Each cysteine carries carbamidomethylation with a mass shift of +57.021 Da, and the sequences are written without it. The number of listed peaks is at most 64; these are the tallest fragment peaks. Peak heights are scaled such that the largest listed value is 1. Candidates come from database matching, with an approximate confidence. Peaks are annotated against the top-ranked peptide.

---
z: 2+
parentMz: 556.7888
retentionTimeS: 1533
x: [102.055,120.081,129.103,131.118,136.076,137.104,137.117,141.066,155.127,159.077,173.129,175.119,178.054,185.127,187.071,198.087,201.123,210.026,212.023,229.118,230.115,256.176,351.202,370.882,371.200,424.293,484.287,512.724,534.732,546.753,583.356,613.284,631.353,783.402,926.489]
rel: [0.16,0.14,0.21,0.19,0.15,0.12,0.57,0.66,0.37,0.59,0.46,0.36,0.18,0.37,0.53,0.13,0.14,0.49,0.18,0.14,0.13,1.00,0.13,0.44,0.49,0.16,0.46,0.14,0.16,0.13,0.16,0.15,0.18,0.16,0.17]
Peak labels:
  155.127 y1
  256.176 y2
  371.200 y3
  484.287 y4
  583.356 y5
  926.489 y9
  187.071 b2
  137.117 y1-H2O
  159.077 a2
First choice: ADGGTQVIDTK[Label:13C(6)15N(2)] [near certain]
Formula: C39[13C]6H77N11[15N]2O19
Calculated monoisotopic mass: 1111.5601 Da
Error: +2.7 ppm
Matched intensity: 43%
Cleavages seen: 6 of 10
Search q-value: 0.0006
From protein: Dihydrolipoyl dehydrogenase, mitochondrial (DLD, P09622)
Location: 167-177

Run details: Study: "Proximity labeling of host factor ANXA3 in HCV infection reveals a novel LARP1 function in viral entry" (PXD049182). The study looks for host proteins near annexin A3 (ANXA3) in hepatitis C virus-infected hepatoma cells, using BioID2 proximity labeling with SILAC quantification. ANXA3-BioID2 or BioID2-only cells, HCV-infected or uninfected, were biotin-labeled. SILAC-labeled Huh7.5 cells, biotin labeling, streptavidin pull-down of mixed light/heavy lysates, SDS-PAGE and in-gel trypsin digestion; nanoAcquity C18 60 min gradient, Q Exactive DDA top15 HCD. The sample: organism: Homo sapiens; hepatitis C virus; strain: Huh7.5; material: cell lysate streptavidin pull-down; extract: biotinylated proteins, streptavidin enrichment, in-gel trypsin digest. The sample was digested using trypsin. Spectra from Q Exactive, fragmentation method HCD.